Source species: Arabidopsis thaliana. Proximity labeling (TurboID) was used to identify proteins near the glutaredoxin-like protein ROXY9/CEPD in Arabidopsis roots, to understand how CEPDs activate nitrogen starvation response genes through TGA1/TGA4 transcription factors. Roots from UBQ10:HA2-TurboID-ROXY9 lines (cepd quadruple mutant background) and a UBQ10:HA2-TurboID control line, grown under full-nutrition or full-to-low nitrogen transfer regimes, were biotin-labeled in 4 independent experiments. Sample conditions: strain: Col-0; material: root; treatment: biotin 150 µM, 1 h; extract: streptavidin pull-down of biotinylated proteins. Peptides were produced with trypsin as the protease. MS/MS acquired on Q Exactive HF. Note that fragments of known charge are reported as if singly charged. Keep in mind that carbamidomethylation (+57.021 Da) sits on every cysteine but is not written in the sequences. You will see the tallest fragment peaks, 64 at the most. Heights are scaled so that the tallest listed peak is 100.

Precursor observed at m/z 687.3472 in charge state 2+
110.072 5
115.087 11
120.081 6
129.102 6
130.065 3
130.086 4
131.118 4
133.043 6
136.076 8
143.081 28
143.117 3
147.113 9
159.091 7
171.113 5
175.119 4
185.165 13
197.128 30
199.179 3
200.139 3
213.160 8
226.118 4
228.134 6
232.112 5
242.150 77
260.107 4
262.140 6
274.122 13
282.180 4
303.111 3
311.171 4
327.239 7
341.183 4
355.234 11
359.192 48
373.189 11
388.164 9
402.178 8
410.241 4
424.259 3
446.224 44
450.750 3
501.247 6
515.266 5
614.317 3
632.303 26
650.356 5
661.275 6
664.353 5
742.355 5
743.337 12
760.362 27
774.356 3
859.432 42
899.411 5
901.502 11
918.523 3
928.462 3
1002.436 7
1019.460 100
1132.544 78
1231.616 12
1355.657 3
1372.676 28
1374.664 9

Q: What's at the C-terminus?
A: K, that is, lysine.

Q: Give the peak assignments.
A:
mz,ion
147.113,y(1)
262.140,y(2)
359.192,y(3)
446.224,y(4)
632.303,y(5)
760.362,y(6)
859.432,y(7)
1019.460,y(8)
1132.544,y(9)
1231.616,y(10)
143.081,b(2)
242.150,b(3)
355.234,b(4)
515.266,b(5)
928.462,b(8)
129.102,y(1)-H2O
130.086,y(1)-NH3
341.183,y(3)-H2O
742.355,y(6)-H2O
743.337,y(6)-NH3
1002.436,y(8)-NH3
115.087,a(2)
327.239,a(4)
143.117,int(AV-CO)
171.113,int(AV)
185.165,int(VL-CO)
200.139,int(VQ-CO)
213.160,int(VL)
228.134,int(VQ)
232.112,int(CV-CO)
260.107,int(CV)
274.122,int(LC)
373.189,int(VLC)
388.164,int(CVQ)
402.178,int(QWS)
501.247,int(LCVQ)
133.043,imm(C(cam))
159.091,imm(W)

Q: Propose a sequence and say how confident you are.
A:
1) AAVLCVQWSPDK - 99%

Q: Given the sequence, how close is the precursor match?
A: Calculation gives m/z 687.3477, hence an error of -0.8 ppm.

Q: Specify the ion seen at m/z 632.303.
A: Ion y(5) is the peak at m/z 632.303: the last 5 residues (WSPDK), charge 1+.